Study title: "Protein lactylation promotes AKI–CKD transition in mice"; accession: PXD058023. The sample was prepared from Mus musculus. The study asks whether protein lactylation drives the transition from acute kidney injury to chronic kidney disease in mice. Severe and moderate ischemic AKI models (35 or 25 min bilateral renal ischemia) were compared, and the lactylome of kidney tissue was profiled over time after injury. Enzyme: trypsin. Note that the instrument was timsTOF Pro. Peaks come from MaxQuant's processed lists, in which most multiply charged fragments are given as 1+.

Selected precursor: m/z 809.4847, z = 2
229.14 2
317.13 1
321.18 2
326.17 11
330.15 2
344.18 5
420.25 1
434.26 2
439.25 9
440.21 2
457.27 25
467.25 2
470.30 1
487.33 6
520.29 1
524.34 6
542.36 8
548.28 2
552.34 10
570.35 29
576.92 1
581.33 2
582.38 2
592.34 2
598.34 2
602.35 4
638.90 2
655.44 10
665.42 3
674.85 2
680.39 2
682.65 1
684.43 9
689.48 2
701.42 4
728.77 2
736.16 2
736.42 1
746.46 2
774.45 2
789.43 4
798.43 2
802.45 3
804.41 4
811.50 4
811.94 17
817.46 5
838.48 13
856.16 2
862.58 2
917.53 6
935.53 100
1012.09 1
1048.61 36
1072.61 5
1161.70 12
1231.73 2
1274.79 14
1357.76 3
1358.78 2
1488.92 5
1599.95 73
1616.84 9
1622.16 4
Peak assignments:
487.33,y(4)
602.35,y(5)
701.42,y(6)
838.48,y(7)
935.53,y(8)
1048.61,y(9)
1161.70,y(10)
1274.79,y(11)
1488.92,y(12)
344.18,b(2)
457.27,b(3)
570.35,b(4)
917.53,b(7)
1358.78,b(11)
736.42,b(12)^2
470.30,y(4)-NH3
326.17,b(2)-H2O
439.25,b(3)-H2O
552.34,b(4)-H2O
665.42,b(5)-H2O
Peptide call: EK(hib)LILPHVDVQLK
Estimated confidence: very likely, 90%
Mods: hydroxyisobutyrylation on K2; Elemental formula: C75H128N18O21; Calculated mass: 1616.9501 Da; Intensity explained: 58%; Cleavages seen: 11 of 12; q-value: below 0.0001; Protein match: Isocitrate dehydrogenase [NADP], mitochondrial (Idh2, P54071); Residues: 68-80; Protein's organism: Mus musculus